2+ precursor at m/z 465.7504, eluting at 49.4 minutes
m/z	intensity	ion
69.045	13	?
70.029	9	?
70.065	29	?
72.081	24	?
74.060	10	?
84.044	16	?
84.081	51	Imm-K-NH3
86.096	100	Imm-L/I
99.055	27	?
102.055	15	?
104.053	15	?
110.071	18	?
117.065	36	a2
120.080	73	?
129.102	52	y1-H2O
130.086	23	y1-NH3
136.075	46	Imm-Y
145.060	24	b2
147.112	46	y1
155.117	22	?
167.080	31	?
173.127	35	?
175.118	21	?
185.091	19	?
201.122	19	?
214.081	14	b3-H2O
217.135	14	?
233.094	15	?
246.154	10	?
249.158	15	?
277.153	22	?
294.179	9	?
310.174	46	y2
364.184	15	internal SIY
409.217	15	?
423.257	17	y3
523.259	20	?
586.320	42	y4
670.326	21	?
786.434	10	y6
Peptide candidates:
1) GSSIYLYK (0.99)
Calculated monoisotopic mass: 929.4858 Da; Mass error: +0.4 ppm

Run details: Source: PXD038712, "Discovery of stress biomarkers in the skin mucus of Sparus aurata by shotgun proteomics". Organism(s): Sparus aurata. Experimental condition: material: skin mucus; treatment: repeated net-handling. The peptides result from digestion with trypsin. MS used: Q Exactive.